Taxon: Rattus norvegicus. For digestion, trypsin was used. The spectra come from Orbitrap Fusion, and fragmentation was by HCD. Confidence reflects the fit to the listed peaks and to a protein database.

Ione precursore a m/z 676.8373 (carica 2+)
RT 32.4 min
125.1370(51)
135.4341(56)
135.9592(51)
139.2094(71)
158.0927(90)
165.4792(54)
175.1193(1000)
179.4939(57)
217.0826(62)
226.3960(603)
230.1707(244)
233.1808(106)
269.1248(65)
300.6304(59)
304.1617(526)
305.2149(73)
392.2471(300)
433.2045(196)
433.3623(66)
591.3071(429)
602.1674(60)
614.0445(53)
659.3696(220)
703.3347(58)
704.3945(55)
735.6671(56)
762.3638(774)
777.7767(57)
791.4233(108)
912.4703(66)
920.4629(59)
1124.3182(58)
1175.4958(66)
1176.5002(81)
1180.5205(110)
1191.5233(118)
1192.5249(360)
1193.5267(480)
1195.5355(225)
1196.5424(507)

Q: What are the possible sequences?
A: (tmtpro)-GGGDLSEEER (confidence 0.99)

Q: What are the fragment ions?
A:
158.0927 y1-NH3+
175.1193 y1+
217.0826 int(SE)
304.1617 y2+
305.2149 whole tag
433.2045 y3+
591.3071 b4+
704.3945 b5+
762.3638 y6+
791.4233 b6+
920.4629 b7+

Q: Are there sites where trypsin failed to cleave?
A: The peptide contains none.

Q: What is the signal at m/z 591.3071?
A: The peak at m/z 591.3071 is the ion b4+, which here means the first 4 residues (GGGD), charge 1+.